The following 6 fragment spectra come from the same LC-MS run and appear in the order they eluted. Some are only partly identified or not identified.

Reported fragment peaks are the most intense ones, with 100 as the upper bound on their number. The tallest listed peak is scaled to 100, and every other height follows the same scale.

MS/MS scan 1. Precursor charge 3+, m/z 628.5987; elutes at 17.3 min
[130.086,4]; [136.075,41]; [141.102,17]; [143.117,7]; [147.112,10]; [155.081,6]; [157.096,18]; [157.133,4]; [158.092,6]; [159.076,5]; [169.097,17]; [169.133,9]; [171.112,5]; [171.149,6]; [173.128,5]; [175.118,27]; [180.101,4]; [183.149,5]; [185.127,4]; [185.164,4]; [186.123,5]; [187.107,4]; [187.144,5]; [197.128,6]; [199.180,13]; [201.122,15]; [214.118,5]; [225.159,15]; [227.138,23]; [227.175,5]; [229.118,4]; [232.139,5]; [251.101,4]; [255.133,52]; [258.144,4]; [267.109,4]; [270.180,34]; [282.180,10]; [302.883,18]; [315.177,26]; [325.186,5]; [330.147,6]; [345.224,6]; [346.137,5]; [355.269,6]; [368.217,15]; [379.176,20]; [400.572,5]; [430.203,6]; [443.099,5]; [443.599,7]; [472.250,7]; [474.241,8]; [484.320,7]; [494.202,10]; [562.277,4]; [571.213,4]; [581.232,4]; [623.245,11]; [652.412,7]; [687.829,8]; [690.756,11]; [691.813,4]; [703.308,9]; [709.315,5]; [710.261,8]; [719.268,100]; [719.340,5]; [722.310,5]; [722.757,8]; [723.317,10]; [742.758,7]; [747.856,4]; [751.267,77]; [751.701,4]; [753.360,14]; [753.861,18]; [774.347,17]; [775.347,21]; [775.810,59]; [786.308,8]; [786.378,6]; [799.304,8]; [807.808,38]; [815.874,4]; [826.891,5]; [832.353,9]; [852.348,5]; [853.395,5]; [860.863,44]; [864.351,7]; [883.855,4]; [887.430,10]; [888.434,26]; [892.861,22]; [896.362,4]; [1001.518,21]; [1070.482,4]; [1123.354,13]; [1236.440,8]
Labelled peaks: -
Peptide candidates: no reliable match

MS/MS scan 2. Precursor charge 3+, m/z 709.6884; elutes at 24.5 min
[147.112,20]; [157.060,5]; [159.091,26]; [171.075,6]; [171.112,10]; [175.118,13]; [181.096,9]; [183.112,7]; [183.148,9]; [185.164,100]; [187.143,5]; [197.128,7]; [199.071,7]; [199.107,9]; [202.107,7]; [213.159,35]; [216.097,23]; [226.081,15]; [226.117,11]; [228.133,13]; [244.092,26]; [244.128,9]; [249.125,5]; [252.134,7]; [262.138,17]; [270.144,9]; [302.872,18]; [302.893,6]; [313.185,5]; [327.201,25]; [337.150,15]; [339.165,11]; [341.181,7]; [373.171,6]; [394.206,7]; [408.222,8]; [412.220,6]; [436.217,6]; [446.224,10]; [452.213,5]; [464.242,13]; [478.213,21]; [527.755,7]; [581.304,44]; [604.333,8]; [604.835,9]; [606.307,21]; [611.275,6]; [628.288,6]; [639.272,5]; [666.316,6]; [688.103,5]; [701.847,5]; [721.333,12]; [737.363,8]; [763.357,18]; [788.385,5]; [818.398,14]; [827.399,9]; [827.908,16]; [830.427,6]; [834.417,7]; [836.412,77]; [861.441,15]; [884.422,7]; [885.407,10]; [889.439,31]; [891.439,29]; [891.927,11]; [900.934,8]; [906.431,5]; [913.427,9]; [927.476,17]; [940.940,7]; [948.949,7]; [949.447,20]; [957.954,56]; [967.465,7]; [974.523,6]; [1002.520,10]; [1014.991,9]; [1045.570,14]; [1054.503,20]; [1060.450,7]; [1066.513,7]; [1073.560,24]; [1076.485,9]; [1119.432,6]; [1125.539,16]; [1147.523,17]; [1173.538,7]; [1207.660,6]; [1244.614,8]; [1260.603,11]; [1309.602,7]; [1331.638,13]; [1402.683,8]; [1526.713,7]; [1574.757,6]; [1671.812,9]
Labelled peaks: -
Peptide candidates: none found

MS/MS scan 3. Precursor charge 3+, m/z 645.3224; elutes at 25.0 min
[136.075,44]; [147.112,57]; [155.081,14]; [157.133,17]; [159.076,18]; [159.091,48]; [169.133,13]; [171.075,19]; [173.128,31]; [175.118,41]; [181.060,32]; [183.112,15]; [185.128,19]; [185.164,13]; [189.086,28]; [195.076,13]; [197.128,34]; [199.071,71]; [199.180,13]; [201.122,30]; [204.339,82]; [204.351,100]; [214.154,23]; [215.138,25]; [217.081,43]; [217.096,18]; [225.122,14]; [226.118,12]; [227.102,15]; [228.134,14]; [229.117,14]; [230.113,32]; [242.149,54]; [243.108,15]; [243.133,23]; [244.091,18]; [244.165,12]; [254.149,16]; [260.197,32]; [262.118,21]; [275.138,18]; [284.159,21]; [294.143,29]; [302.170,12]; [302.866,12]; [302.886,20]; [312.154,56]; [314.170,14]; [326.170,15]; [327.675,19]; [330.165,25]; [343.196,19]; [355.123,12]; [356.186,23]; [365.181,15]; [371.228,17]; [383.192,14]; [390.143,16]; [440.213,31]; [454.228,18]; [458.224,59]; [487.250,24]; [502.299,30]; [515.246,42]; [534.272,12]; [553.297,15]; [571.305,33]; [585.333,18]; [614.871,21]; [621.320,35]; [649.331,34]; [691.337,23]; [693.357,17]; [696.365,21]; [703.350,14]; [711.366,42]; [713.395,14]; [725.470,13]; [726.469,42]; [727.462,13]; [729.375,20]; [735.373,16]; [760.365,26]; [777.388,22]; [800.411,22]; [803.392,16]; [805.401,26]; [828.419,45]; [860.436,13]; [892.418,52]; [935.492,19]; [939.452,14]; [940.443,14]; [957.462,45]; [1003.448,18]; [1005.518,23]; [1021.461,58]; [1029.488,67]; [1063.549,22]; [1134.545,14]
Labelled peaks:
199.071 → b2-H2O
458.224 → b4
1021.461 → y8
147.112 → y1
312.154 → b3-H2O
242.149 → int(GAL)
892.418 → y7
957.462 → y8-CH4SO
828.419 → y7-CH4SO
217.081 → b2
711.366 → b7-H2O
649.331 → y5
571.305 → b5
230.113 → int(TGA)
260.197 → y2
440.213 → b4-H2O
502.299 → y4
189.086 → a2
760.365 → y6-NH3
330.165 → b3
800.411 → b8
777.388 → y6
729.375 → b7
343.196 → int(QIT)
1003.448 → y8-H2O
585.333 → y5-CH4SO
371.228 → y3-NH3
390.143 → int(QM[Oxidation]N)
553.297 → b5-H2O
1134.545 → y9
314.170 → int(ALE)
713.395 → y6-CH4SO
302.170 → a3
Peptide candidates:
1. [Acetyl]-SSIQITGALEDQM[Oxidation]NQLK: 85%
Elemental formula: C80H136N22O31S
Cleavages seen: 13 of 16
Species: Mus musculus

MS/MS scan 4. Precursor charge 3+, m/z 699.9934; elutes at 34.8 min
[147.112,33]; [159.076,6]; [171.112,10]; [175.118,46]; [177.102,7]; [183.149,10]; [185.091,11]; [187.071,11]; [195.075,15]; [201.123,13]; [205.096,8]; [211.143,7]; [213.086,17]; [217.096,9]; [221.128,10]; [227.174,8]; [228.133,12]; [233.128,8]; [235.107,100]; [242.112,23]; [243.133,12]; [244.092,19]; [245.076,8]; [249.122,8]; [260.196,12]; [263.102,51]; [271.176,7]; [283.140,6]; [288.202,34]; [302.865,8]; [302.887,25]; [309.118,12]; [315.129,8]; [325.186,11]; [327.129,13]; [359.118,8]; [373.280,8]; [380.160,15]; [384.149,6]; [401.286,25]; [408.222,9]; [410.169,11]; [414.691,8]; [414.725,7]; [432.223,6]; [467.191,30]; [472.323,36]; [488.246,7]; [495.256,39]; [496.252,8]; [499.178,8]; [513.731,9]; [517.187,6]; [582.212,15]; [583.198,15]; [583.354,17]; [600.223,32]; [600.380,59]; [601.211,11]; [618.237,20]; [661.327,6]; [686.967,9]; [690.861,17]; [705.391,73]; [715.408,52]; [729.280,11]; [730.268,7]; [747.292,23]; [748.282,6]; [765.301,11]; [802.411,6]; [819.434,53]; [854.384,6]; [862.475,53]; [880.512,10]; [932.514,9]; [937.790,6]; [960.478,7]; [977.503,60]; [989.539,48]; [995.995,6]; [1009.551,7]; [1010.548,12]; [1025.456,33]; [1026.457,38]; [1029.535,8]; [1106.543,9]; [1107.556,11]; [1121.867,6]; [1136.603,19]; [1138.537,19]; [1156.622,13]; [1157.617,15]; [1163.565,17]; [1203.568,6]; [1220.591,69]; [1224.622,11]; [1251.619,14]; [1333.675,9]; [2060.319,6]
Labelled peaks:
1220.591 → y11
977.503 → y8
600.380 → y5
862.475 → y7
715.408 → y6
175.118 → y1
472.323 → y4
288.202 → y2
600.223 → b6-H2O
401.286 → y3
747.292 → b7-H2O
618.237 → b6
244.092 → int(GGE)
1163.565 → y10
583.354 → y5-NH3
213.086 → b2-H2O
327.129 → b3-H2O
228.133 → int(LGG)
765.301 → b7
1107.556 → y9 isotope
601.211 → b6-NH3
1106.543 → y9
1333.675 → y12
315.129 → int(DQA)
359.118 → int(GGED)
499.178 → b5-H2O
271.176 → y2-NH3
960.478 → y8-NH3
517.187 → b5
384.149 → b4-H2O
1203.568 → y11-NH3
748.282 → b7-NH3
Peptide candidates:
1. [Acetyl]-STNGDTFLGGEDFDQALLR: 75%

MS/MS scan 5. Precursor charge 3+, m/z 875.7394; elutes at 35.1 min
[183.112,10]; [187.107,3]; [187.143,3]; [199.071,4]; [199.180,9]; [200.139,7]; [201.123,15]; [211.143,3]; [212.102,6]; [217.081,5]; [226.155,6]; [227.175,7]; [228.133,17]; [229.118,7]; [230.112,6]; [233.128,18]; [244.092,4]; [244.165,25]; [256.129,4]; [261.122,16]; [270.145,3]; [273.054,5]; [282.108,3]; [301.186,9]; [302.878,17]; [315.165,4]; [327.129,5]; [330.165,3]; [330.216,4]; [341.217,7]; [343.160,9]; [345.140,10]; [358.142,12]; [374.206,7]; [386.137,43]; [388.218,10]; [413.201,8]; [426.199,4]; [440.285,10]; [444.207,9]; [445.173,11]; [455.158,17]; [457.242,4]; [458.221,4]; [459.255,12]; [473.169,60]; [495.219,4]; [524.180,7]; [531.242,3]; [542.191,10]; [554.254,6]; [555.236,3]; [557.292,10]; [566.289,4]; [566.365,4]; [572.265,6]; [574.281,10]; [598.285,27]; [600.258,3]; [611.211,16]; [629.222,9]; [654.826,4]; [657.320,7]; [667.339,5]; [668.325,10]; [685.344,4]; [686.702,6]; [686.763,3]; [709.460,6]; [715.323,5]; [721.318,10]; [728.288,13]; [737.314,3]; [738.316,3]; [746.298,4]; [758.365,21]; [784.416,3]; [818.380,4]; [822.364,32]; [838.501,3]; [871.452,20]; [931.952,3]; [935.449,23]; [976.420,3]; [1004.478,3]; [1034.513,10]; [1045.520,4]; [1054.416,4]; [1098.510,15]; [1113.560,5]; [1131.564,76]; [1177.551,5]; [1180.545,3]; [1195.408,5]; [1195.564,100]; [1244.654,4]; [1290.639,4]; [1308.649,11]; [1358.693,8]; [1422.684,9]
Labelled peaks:
1195.564 → y11
1131.564 → y11-CH4SO
473.169 → b4
386.137 → b3
822.364 → y8
598.285 → y11²⁺
244.165 → y2
935.449 → y9
758.365 → y8-CH4SO
871.452 → y9-CH4SO
233.128 → int(PY-CO)
228.133 → int(VQ)
455.158 → b4-H2O
261.122 → int(PY)
1098.510 → y10
201.123 → int(LS)
728.288 → b7-H2O
358.142 → a3
459.255 → y5
445.173 → a4
1308.649 → y12
345.140 → int(QTD)
542.191 → b5-H2O
574.281 → y6
183.112 → int(LS-H2O)
388.218 → y4
721.318 → y7
1034.513 → y10-CH4SO
343.160 → int(DIN)
301.186 → y3
1422.684 → y13
629.222 → b6-H2O
444.207 → int(VQTD)
1358.693 → y13-CH4SO
657.320 → y7-CH4SO
374.206 → int(LPY)
200.139 → int(VQ-CO)
229.118 → int(DI)
341.217 → int(INL)
230.112 → int(QT)
226.155 → y2-H2O
212.102 → int(QT-H2O)
217.081 → int(TD)
327.129 → int(QTD-H2O)
273.054 → b2
1177.551 → y11-H2O
315.165 → int(SVQ)
1244.654 → y12-CH4SO
458.221 → int(QTDI)
1290.639 → y12-H2O
199.071 → int(TD-H2O)
654.826 → y12²⁺
746.298 → b7
566.289 → y11-CH4SO²⁺
211.143 → int(LP)
330.165 → int(ELS)
737.314 → int(PYLTM[Oxidation]D)
187.107 → int(SV)
Peptide candidates:
1. C[Pyro-carbamidomethyl]ELSSSVQTDINLPYLTM[Oxidation]DASGPK: 75%

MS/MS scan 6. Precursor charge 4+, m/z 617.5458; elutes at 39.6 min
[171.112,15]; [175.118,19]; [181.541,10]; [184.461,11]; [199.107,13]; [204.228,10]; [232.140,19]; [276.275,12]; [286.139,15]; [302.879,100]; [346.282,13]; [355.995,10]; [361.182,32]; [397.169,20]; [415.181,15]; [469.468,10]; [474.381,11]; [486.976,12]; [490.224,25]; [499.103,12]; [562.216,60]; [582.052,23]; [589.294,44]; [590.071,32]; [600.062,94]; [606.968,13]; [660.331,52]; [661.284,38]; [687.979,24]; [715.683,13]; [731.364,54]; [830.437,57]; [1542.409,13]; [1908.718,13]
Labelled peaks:
562.216 → b5
830.437 → y8
731.364 → y7
660.331 → y6
589.294 → y5
661.284 → b6
361.182 → y3
490.224 → y4
397.169 → b4-H2O
232.140 → y2
175.118 → y1
286.139 → b3
415.181 → b4
171.112 → a2
199.107 → b2
Peptide candidates:
1. [Delta:H(2)C(2)]-TASEM[Oxidation]VLADDNFSTIVAAVEEGR: 90%
Cleavages seen: 13 of 22

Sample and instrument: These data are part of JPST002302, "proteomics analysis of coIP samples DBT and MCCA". This one is from Mus musculus. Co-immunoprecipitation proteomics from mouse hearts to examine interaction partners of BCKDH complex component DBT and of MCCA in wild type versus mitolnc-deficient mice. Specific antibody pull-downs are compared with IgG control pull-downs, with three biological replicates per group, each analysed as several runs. Sample details: genotype: wild type; treatment: anti-MCCA antibody pull-down. Protein digestion was performed with trypsin. The instrument was Q Exactive, and the fragmentation method was HCD.